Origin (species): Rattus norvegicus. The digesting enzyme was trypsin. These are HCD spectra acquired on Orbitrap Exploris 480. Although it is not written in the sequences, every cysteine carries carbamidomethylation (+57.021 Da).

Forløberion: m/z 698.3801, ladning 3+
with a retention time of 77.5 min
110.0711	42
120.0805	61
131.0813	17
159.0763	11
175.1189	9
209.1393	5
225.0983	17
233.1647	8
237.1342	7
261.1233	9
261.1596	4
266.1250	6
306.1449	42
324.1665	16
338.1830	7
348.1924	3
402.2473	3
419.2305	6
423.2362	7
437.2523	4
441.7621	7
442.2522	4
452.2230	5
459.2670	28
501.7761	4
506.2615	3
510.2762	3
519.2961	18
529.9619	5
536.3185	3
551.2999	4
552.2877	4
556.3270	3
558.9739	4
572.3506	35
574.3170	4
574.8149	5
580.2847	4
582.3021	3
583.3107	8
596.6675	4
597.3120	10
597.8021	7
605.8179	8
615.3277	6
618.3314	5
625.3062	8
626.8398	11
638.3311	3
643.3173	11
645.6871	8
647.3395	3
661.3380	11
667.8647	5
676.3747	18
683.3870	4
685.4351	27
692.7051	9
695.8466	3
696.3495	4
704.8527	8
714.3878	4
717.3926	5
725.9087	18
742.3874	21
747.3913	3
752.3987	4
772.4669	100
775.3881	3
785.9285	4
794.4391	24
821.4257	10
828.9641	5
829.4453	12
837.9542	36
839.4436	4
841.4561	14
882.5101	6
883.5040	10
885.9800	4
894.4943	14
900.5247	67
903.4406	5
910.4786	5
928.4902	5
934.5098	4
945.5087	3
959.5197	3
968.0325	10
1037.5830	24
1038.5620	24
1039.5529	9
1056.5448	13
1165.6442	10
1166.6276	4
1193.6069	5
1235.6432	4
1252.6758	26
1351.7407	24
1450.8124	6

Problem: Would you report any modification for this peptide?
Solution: No modification to report.

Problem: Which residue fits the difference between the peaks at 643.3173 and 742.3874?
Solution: A residue mass of 99.0684, that of valine (V), matches the observed gap of 99.0701.

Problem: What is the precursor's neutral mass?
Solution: Multiplying (m/z − 1.00728) by 3 gives a neutral mass of 2092.118 Da.

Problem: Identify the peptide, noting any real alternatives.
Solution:
* SAFLSHVVSQHQSLLGNIR | secure

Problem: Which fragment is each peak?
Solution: y1 175.1189 | y3 402.2473 | y4 459.2670 | y5 572.3506 | y6 685.4351 | y7 772.4669 | y8 900.5247 | y9 1037.5830 | y9++ 519.2961 | y10 1165.6442 | y11 1252.6758 | y11++ 626.8398 | y12 1351.7407 | y12++ 676.3747 | y13 1450.8124 | y13++ 725.9087 | y14++ 794.4391 | y15++ 837.9542 | y16++ 894.4943 | y16+++ 596.6675 | y17++ 968.0325 | y17+++ 645.6871 | b2 159.0763 | b3 306.1449 | b4 419.2305 | b5 506.2615 | b6 643.3173 | b7 742.3874 | b8 841.4561 | b9 928.4902 | b10 1056.5448 | b11 1193.6069 | b11++ 597.3120 | b12++ 661.3380 | b13++ 704.8527 | y8-H2O 882.5101 | y8-NH3 883.5040 | y8-H2O++ 441.7621 | y8-NH3++ 442.2522 | y10-H2O++ 574.3170 | y10-NH3++ 574.8149 | y11-NH3 1235.6432 | y11-NH3++ 618.3314 | y12-NH3++ 667.8647 | y13-NH3++ 717.3926 | y14-NH3++ 785.9285 | y15-NH3++ 829.4453 | y16-NH3++ 885.9800 | y17-NH3++ 959.5197 | b6-H2O 625.3062 | b9-H2O 910.4786 | b13-H2O++ 695.8466 | a2 131.0813 | a6 615.3277 | a7 714.3878 | prec-NH3+++ 692.7051 | int HV-CO 209.1393 | int SH 225.0983 | int FL-CO 233.1647 | int HV 237.1342 | int FL 261.1596 | int QH 266.1250 | int SHV 324.1665 | int LSH 338.1830 | int FLS 348.1924 | int SHVV 423.2362 | int LSHV 437.2523 | int VSQH 452.2230 | imm. H 110.0711 | imm. F 120.0805 | b13-H2O++ iso1 696.3495